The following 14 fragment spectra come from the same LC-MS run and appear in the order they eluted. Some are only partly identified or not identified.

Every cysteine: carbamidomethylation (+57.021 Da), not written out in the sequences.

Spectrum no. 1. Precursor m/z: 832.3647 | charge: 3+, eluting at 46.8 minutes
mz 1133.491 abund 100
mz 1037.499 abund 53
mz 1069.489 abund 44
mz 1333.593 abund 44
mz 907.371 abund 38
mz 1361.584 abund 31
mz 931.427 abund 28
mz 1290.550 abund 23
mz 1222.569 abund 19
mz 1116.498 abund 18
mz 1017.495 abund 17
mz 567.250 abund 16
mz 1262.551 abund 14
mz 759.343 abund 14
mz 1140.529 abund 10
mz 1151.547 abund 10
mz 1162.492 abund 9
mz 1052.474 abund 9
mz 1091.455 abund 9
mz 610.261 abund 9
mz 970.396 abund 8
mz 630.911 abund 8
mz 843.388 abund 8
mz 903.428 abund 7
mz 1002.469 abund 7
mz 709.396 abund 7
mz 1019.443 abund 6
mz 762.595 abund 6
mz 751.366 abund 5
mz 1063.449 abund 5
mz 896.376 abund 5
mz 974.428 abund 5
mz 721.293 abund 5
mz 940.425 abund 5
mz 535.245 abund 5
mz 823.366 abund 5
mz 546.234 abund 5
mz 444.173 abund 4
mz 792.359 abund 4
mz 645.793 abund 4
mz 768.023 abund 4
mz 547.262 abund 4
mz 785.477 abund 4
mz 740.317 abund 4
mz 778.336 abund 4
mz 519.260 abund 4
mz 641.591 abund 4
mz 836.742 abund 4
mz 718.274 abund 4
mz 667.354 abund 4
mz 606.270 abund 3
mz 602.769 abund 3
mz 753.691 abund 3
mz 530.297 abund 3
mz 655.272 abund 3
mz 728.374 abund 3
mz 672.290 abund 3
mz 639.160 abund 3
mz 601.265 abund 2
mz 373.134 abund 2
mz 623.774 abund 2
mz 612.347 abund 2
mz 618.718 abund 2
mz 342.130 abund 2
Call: FRDQPDTACAGAAPEDNAQM[Oxidation]ANK with an M+1 precursor
Reliability: very likely, 90%
Alternatives: nothing close
Monoisotopic mass: 2493.0649 Da; Protein's organism: Toxoplasma gondii
Peaks accounted for: {"internal-PED": 342.130, "y10-CH4SO++": 535.245, "b9++": 546.234, "b4": 547.262, "y10++": 567.250, "b11-H2O++": 601.265, "y11++": 602.769, "b11++": 610.261, "internal-PEDNAQ": 655.272, "b13-H2O++": 672.290, "y7-CH4SO": 728.374, "b6": 759.343, "y7": 792.359, "a8": 903.428, "b8": 931.427, "y10-CH4SO": 1069.489, "b9": 1091.455, "y10": 1133.491, "y11-CH4SO": 1140.529, "b10": 1162.492, "a12": 1262.551, "b12": 1290.550, "a13": 1333.593, "b13": 1361.584}

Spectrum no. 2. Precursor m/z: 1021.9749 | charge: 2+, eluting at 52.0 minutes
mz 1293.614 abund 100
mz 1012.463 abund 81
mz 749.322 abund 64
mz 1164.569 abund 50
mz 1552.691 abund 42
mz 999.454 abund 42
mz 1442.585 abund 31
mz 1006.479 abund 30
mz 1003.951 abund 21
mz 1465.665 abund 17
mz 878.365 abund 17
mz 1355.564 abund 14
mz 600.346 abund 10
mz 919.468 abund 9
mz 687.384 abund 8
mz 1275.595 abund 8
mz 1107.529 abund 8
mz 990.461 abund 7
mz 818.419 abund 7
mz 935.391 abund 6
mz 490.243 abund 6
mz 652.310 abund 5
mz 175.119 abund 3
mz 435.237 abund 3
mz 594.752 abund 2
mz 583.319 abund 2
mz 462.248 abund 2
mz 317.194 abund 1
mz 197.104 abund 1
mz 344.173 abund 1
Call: GRFESGDEGTSTMSPSVAAR with an M+1 precursor
Reliability: near certain, 99%
Alternatives: nothing close
Monoisotopic mass: 2040.9171 Da; Protein's organism: Toxoplasma gondii
Peaks accounted for: {"y1": 175.119, "b2-NH3": 197.104, "y3": 317.194, "b3-NH3": 344.173, "a4": 462.248, "b4": 490.243, "y6-NH3": 583.319, "y6": 600.346, "y7": 687.384, "b7": 749.322, "y8": 818.419, "b8": 878.365, "y9": 919.468, "b9": 935.391, "parent-H2O++": 1012.463, "y12": 1164.569, "y13-H2O": 1275.595, "y13": 1293.614, "b13": 1355.564, "b14": 1442.585, "y15": 1465.665, "y16": 1552.691}

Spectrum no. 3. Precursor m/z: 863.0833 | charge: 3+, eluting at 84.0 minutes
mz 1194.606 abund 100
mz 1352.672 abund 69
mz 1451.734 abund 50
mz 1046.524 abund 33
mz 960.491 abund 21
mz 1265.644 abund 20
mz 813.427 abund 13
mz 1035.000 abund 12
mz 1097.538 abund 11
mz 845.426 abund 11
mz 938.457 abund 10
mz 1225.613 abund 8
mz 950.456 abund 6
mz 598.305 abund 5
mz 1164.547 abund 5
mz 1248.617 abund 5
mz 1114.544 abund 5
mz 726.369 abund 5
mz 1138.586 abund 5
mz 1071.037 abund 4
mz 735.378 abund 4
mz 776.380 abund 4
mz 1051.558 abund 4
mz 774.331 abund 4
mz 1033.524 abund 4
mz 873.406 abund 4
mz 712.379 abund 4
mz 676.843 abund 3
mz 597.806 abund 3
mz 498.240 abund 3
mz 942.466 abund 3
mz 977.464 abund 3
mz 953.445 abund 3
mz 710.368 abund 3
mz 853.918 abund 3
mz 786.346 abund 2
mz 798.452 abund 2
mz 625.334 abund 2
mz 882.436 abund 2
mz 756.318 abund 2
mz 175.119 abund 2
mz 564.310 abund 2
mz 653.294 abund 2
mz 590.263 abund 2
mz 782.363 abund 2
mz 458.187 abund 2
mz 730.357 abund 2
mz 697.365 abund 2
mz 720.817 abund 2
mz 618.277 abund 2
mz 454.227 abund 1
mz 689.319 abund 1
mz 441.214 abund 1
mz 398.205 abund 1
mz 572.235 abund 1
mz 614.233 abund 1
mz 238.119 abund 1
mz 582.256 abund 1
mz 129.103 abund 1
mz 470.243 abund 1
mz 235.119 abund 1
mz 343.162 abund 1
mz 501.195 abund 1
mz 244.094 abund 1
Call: SSSPSASDSSAAVVSAPHFTLTGHER with an M+2 precursor
Reliability: very likely, 90%
Alternatives: nothing close
Monoisotopic mass: 2584.2154 Da; Protein's organism: Toxoplasma gondii
Peaks accounted for: {"y1": 175.119, "internal-PH": 235.119, "b3-H2O": 244.094, "internal-SPSA": 343.162, "y7-H2O++": 398.205, "y3": 441.214, "internal-PSASD": 458.187, "y4": 498.240, "y5-NH3": 582.256, "y10++": 597.806, "y10++ M+1": 598.305, "y12++": 676.843, "internal-PHFTLT": 697.365, "y6": 712.379, "y13++": 726.369, "y7": 813.427, "y8-H2O": 942.466, "y8": 960.491, "y20++": 1035.000, "y9": 1097.538, "y10": 1194.606, "y11-NH3": 1248.617, "y11": 1265.644, "y12": 1352.672, "y13": 1451.734}

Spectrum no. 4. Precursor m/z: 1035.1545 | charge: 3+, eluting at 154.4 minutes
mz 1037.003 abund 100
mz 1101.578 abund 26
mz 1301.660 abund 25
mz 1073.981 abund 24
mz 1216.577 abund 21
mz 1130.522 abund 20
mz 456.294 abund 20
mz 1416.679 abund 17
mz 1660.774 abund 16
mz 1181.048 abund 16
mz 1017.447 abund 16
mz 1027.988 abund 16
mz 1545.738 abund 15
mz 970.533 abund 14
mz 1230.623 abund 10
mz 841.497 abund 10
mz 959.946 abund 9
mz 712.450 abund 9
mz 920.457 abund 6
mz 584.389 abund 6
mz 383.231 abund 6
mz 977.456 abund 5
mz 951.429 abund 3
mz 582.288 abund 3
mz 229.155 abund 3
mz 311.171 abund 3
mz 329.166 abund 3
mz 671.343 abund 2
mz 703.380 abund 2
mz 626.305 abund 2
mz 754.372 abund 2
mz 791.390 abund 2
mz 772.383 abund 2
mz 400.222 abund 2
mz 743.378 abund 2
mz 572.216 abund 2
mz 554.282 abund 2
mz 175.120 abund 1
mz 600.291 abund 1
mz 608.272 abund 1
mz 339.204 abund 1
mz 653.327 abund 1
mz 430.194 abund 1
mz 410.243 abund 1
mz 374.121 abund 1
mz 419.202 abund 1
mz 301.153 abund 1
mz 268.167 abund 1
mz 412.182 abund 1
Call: VTQAEAAATLLDEEDEDAEMEEQKPALR with an M+1 precursor
Reliability: near certain, 99%
Alternatives: nothing close
Monoisotopic mass: 3101.4347 Da; Protein's organism: Toxoplasma gondii
Peaks accounted for: {"y1": 175.120, "internal-TQA": 301.153, "b3-H2O": 311.171, "internal-DEE": 374.121, "b4": 400.222, "internal-TQAE": 430.194, "y4": 456.294, "b6-H2O": 582.288, "y5": 584.389, "b6": 600.291, "b7-H2O": 653.327, "b7": 671.343, "y6": 712.450, "y7": 841.497, "y16-NH3++": 951.429, "y8": 970.533, "y17++": 1017.447, "y18++": 1073.981, "y9": 1101.578, "y19++": 1130.522, "y20++": 1181.048, "y21++": 1216.577, "y10": 1230.623, "y11": 1301.660, "y12": 1416.679, "y13": 1545.738, "y14": 1660.774}

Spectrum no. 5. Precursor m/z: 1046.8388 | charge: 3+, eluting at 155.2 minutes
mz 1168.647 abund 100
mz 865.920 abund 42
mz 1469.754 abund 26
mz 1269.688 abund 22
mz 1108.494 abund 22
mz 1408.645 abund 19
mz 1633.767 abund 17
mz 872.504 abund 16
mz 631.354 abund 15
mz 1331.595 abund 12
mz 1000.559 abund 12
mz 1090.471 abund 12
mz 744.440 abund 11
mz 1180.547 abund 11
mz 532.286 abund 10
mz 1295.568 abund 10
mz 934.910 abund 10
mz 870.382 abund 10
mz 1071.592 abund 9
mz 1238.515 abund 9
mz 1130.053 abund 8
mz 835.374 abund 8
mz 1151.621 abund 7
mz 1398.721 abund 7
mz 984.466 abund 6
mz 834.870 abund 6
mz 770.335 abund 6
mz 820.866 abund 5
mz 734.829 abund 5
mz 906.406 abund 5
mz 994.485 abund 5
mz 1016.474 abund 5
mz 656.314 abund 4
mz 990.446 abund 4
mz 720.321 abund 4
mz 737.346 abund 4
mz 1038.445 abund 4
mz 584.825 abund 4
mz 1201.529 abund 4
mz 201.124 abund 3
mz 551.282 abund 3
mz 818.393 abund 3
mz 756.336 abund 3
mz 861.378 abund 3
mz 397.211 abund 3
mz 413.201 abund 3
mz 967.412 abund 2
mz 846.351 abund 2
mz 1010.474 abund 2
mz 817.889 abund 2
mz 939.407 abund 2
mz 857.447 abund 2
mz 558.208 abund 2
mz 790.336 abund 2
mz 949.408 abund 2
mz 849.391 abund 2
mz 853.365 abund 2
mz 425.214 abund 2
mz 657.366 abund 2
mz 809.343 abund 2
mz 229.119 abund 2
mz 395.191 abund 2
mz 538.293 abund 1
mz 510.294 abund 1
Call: DLTTAETFHWEHAEAETPAQQIVSVNGR with an M+1 precursor
Reliability: near certain, 99%
Alternatives: nothing close
Monoisotopic mass: 3136.4850 Da; Protein's organism: Toxoplasma gondii
Peaks accounted for: {"a2": 201.124, "b2": 229.119, "b4-H2O": 413.201, "internal-PAQQ": 425.214, "y5": 532.286, "y11++": 584.825, "y6": 631.354, "b12++": 734.829, "y7": 744.440, "b14++": 834.870, "b14++ M+1": 835.374, "b15-H2O++": 861.378, "b15++": 870.382, "y8": 872.504, "b16++": 934.910, "y9": 1000.559, "b9": 1016.474, "y10": 1071.592, "y20++": 1130.053, "y11-NH3": 1151.621, "y11": 1168.647, "y12": 1269.688, "b11": 1331.595, "y13": 1398.721, "y14": 1469.754}

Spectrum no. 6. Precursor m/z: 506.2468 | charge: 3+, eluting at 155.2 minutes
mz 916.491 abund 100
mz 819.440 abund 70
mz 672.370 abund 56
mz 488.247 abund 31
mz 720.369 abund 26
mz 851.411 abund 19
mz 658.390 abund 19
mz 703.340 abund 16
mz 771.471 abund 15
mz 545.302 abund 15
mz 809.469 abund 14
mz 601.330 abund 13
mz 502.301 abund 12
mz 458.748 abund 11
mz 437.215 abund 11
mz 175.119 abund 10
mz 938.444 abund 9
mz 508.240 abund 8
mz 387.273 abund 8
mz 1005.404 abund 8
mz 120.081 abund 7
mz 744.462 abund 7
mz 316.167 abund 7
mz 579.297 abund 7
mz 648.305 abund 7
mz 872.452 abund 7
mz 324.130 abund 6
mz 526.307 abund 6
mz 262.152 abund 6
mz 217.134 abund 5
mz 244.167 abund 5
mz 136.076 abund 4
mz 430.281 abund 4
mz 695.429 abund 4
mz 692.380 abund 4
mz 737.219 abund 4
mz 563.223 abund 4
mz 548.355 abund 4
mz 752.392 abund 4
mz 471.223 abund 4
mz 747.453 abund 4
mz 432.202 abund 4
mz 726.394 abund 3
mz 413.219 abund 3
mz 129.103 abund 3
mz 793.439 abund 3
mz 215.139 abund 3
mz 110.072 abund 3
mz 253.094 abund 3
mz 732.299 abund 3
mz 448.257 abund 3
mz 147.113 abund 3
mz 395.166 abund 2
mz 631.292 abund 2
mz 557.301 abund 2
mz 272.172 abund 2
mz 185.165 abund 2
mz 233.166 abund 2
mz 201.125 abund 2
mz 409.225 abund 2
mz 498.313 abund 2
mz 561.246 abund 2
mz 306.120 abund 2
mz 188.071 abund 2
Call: HDAIAASMW[Dioxidation]DLVR
Reliability: very likely, 90%
Alternatives: nothing close
Monoisotopic mass: 1515.7140 Da; Precursor error: +3.0 ppm
Peaks accounted for: {"imm. H": 110.072, "y1": 175.119, "b2": 253.094, "b3-H2O": 306.120, "b3": 324.130, "y3": 387.273, "b4": 437.215, "y4": 502.301, "y5-NH3": 703.340, "y5": 720.369, "y6": 851.411, "y7": 938.444}

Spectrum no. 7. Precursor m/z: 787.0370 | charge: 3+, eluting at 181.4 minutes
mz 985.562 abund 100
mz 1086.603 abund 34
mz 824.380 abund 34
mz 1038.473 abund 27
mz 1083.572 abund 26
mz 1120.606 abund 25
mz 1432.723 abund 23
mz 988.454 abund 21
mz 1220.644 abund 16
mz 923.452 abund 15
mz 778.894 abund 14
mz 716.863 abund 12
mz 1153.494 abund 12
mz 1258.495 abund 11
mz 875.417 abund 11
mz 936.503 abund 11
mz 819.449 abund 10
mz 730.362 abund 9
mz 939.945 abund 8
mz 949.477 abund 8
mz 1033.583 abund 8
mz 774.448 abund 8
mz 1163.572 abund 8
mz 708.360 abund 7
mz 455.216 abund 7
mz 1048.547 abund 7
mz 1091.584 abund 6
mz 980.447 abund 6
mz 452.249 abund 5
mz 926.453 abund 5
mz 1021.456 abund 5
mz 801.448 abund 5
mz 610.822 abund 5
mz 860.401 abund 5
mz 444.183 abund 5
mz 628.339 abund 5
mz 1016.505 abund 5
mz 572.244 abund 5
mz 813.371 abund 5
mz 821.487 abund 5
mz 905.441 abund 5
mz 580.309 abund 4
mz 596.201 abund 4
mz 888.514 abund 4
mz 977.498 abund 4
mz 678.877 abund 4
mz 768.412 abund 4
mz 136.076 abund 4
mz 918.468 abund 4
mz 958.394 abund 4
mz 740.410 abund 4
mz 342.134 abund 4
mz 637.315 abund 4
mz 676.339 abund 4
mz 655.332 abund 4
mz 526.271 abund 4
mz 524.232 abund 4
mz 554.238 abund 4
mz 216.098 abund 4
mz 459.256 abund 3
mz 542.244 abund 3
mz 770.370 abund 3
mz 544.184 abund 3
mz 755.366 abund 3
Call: LVTLEEYEDLDDVDEQGFTK with an M+1 precursor
Reliability: very likely, 90%
Alternatives: nothing close
Monoisotopic mass: 2357.0798 Da
Peaks accounted for: {"imm. Y": 136.076, "y4": 452.249, "y5": 580.309, "y7": 824.380, "y8-H2O": 905.441, "y8": 923.452, "b8": 977.498, "y9-NH3": 1021.456, "y9": 1038.473, "y10": 1153.494}

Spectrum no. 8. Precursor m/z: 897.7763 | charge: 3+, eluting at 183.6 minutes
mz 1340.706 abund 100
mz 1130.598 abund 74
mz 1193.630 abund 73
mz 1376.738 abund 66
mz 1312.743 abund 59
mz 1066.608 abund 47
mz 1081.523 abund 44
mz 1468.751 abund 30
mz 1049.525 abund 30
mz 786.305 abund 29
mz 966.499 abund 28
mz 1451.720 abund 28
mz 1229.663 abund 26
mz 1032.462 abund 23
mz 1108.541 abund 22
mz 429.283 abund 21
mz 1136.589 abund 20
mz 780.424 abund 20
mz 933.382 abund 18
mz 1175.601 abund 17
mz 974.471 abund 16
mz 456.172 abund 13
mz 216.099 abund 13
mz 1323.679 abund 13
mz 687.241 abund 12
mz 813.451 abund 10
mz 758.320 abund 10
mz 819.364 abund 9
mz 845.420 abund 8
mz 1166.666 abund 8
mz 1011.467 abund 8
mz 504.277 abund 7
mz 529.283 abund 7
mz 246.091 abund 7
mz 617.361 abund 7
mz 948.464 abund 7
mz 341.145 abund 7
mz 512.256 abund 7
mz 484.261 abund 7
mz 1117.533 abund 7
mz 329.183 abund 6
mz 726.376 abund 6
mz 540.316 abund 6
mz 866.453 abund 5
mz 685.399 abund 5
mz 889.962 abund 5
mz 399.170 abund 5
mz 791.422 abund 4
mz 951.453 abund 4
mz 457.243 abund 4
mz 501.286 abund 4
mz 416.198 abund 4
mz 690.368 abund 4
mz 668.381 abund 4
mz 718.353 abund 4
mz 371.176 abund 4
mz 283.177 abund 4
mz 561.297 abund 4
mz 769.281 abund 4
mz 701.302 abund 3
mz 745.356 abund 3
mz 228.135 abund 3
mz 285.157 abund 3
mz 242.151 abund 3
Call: GIMNLPNEDCAVFVGM[Oxidation]LQQQPGKK with an M+1 precursor
Reliability: very likely, 90%
Alternatives: nothing close
Monoisotopic mass: 2689.3026 Da; Protein's organism: Toxoplasma gondii
Peaks accounted for: {"internal-PGK": 283.177, "internal-PNE": 341.145, "b4-NH3": 399.170, "b4": 416.198, "y4": 429.283, "internal-PNED": 456.172, "a5": 501.286, "b5-NH3": 512.256, "b5": 529.283, "y5-NH3": 540.316, "y6-NH3": 668.381, "y6": 685.399, "internal-PNEDCA": 687.241, "y7": 813.451, "y15-NH3++": 845.420, "y19-CH4SO++": 1049.525, "y10-CH4SO": 1066.608, "y19++": 1081.523, "y10": 1130.598, "y11": 1229.663, "y12-CH4SO": 1312.743, "y12": 1376.738}

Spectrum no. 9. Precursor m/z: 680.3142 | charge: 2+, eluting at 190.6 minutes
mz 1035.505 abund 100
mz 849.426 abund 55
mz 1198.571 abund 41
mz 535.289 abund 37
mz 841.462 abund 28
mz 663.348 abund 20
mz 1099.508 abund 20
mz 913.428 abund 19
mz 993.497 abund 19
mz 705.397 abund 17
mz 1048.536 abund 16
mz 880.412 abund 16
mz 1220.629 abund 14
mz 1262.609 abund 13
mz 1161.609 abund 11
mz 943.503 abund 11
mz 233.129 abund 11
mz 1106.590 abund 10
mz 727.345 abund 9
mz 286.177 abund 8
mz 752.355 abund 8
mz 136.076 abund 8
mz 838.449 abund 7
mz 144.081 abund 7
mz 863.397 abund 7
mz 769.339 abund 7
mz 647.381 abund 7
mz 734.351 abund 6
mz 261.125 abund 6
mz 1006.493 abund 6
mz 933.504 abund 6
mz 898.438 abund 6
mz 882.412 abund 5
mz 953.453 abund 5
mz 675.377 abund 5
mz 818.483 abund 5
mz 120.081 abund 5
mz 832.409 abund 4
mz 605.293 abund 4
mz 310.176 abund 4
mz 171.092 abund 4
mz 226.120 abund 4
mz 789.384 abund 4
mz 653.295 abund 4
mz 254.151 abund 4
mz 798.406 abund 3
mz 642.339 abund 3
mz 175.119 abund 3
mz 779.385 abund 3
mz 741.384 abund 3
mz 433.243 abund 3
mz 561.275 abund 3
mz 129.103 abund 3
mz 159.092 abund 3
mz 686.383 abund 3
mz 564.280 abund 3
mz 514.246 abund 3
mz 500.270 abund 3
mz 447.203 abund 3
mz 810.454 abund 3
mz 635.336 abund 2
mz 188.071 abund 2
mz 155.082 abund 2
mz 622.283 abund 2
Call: PYWWYM[Oxidation]ELR
Reliability: likely, 75%
Alternatives: nothing close
Peaks accounted for: {"imm. Y": 136.076, "imm. W": 159.092, "y1": 175.119, "a2": 233.129, "b2": 261.125, "b3": 447.203, "y4": 564.280, "y5-CH4SO": 663.348, "y5": 727.345, "y6-CH4SO": 849.426, "y6": 913.428, "y7-CH4SO": 1035.505, "y7": 1099.508, "y8-CH4SO": 1198.571}

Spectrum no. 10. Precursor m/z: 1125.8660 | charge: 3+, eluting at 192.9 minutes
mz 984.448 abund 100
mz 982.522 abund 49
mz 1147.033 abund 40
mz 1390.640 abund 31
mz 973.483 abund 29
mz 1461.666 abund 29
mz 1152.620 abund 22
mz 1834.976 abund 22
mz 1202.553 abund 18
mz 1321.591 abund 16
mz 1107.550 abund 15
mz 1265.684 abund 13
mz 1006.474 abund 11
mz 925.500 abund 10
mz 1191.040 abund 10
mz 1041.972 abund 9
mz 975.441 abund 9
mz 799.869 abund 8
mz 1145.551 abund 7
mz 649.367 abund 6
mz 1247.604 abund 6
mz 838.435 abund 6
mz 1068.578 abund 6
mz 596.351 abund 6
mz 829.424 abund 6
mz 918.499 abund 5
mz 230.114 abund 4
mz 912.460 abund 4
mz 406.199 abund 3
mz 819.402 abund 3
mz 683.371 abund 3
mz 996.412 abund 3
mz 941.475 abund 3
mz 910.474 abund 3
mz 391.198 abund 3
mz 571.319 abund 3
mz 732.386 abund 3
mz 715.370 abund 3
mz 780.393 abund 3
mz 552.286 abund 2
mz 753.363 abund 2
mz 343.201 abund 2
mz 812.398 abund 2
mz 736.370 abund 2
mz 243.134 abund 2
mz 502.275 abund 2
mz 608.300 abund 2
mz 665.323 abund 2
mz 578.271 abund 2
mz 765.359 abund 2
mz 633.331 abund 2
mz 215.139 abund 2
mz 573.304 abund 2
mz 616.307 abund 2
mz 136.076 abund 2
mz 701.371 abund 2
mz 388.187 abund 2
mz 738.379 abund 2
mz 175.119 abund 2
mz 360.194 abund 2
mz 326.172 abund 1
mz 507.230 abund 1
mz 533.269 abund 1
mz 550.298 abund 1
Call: EIYLNVDFSPLDPNASHASTGGDGSGAQAAAANR with an M+2 precursor
Reliability: near certain, 98%
Alternatives: nothing close
Monoisotopic mass: 3372.5607 Da; Protein's organism: Toxoplasma gondii
Peaks accounted for: {"imm. Y": 136.076, "y1": 175.119, "a2": 215.139, "b2": 243.134, "internal-PLD": 326.172, "y3": 360.194, "b3-H2O": 388.187, "internal-YLN": 391.198, "b3": 406.199, "y5": 502.275, "internal-PNASH": 507.230, "y6": 573.304, "internal-PNASHA": 578.271, "b5-NH3": 616.307, "b5": 633.331, "y7": 701.371, "b6-NH3": 715.370, "b6": 732.386, "y18++": 799.869, "y9-NH3": 812.398, "y9": 829.424, "y11": 973.483, "y22-H2O++": 975.441, "y22++": 984.448, "y23++": 1041.972, "y13": 1145.551, "y25++": 1147.033, "y14": 1202.553, "y28++": 1321.591, "y16": 1390.640, "y17": 1461.666}

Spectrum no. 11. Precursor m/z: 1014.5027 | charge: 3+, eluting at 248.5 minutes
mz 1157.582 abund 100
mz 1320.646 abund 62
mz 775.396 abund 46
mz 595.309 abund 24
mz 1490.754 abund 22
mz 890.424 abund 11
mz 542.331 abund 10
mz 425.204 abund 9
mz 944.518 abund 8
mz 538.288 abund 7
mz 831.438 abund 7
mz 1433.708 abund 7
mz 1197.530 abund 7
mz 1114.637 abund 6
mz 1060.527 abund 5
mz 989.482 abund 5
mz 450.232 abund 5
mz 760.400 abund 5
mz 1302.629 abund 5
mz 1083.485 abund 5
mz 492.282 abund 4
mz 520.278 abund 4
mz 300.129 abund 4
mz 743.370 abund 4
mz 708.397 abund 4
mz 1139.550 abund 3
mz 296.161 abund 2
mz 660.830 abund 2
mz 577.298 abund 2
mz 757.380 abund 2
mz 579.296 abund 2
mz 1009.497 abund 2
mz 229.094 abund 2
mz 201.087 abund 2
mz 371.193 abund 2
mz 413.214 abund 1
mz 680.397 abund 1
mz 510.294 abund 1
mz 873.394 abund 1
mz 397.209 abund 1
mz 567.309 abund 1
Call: NNAIVGNIGHFDNEVDM[Oxidation]AGLLAW[Dioxidation]PGIQK
Reliability: toss-up, 40%
Alternatives: nothing close
Peaks accounted for: {"b2": 229.094, "b3": 300.129, "b4": 413.214, "y5": 542.331, "y6-NH3": 743.370, "y6": 760.400, "y7": 831.438, "y8": 944.518, "y10": 1114.637}

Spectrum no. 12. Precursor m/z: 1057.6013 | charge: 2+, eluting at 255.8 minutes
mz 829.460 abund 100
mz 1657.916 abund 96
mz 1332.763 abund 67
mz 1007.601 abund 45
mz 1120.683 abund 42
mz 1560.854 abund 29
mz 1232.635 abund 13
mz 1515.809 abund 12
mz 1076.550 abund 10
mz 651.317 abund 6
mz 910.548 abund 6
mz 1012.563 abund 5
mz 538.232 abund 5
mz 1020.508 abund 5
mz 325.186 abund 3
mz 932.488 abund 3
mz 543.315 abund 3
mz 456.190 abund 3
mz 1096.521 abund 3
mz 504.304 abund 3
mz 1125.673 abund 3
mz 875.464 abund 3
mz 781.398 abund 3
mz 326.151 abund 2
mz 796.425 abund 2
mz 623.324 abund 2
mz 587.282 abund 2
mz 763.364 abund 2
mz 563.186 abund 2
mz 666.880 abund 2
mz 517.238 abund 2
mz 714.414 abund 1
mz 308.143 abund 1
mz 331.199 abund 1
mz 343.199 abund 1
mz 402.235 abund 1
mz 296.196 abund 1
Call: IAASLPPMPDLPPVVGVAAAAR with an M+1 precursor
Reliability: very likely, 90%
Alternatives: nothing close
Monoisotopic mass: 2112.1765 Da
Peaks accounted for: {"internal-PVV": 296.196, "b4-H2O": 325.186, "internal-PPM": 326.151, "b4": 343.199, "y11++": 504.304, "internal-PPMPD": 538.232, "internal-PPMPDL": 651.317, "y14++": 666.880, "y17++": 829.460, "y10": 910.548, "y11": 1007.601, "y12": 1120.683, "y14": 1332.763, "y16": 1560.854, "y17": 1657.916}

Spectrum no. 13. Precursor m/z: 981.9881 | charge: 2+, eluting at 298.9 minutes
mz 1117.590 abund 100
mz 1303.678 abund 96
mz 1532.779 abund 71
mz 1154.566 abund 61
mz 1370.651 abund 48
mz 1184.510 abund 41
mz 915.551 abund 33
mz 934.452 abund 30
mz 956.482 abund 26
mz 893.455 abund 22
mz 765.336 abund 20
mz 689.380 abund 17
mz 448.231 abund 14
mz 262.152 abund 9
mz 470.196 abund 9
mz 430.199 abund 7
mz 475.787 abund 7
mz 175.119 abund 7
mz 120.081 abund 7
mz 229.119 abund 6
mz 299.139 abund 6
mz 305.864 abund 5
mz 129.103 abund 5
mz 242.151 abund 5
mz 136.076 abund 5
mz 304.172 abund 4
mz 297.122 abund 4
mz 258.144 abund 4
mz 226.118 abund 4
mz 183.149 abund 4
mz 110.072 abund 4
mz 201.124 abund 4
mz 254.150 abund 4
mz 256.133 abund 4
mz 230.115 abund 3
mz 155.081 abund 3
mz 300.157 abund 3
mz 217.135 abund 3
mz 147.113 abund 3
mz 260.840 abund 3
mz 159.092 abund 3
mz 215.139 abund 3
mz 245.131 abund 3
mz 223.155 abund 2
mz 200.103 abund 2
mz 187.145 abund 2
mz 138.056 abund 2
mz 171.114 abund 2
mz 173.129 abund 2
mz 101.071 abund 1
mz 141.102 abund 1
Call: ATQETQWSDLLQLWSR with an M+1 precursor
Reliability: near certain, 98%
Alternatives: nothing close
Monoisotopic mass: 1960.9643 Da; Protein's organism: Toxoplasma gondii
Peaks accounted for: {"imm. Q": 101.071, "b2-H2O": 155.081, "imm. W": 159.092, "y1": 175.119, "internal-DL-CO": 201.124, "internal-DL": 229.119, "internal-TQ": 230.115, "internal-LQ": 242.151, "y2": 262.152, "b4": 430.199, "y3": 448.231, "y5": 689.380, "y7": 915.551, "y9": 1117.590, "y10": 1303.678, "y12": 1532.779}

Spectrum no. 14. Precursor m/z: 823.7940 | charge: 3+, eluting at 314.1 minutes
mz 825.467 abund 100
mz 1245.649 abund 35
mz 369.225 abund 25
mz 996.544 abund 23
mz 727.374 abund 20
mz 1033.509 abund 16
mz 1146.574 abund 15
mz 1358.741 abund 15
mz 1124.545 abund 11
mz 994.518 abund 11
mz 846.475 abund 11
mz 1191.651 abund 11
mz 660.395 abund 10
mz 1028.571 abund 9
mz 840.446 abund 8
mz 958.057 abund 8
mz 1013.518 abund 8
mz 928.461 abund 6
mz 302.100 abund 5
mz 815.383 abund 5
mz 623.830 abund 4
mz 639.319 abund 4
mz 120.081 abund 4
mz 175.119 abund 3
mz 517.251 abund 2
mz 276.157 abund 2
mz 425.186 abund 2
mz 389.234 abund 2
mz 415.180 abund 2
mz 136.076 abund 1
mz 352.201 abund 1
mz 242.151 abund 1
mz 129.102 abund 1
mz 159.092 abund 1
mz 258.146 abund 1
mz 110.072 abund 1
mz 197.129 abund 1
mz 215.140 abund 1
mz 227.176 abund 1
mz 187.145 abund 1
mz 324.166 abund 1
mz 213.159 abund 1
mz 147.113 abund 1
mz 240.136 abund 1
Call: FALGETREELVLLGVIGSVDPPR with an M+2 precursor
Reliability: very likely, 90%
Alternatives: nothing close
Monoisotopic mass: 2466.3482 Da; Protein's organism: Toxoplasma gondii
Peaks accounted for: {"imm. F": 120.081, "y1": 175.119, "internal-LV": 213.159, "internal-LL": 227.176, "internal-IGS-H2O": 240.136, "internal-ALG": 242.151, "internal-IGS": 258.146, "y3-NH3": 352.201, "y3": 369.225, "b9++": 517.251, "y7": 727.374, "y8": 840.446, "y10": 996.544, "b9": 1033.509, "b10": 1146.574, "b11": 1245.649, "b12": 1358.741}

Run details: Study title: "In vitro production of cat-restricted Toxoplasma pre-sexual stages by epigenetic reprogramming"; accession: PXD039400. The study's record names Homo sapiens and Toxoplasma gondii RH. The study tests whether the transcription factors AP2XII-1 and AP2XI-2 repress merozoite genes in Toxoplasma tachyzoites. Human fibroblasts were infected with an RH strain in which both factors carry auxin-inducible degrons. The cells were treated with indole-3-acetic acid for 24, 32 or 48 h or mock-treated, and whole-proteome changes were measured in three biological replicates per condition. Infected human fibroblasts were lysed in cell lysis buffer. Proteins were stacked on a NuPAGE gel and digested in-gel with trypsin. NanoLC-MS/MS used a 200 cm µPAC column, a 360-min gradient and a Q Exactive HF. Recorded for this sample: strain: RH AP2XII-1 mAID / AP2XI-2 mAID; material: infected human foreskin fibroblast cells; genotype: AP2XII-1 and AP2XI-2 conditional double knockdown (auxin-inducible degron); treatment: indole-3-acetic acid (AP2 depletion); time: 48 h; medium: DMEM with 10% fetal bovine serum. Digestion: trypsin. The experiment used Q Exactive HF as its mass spectrometer.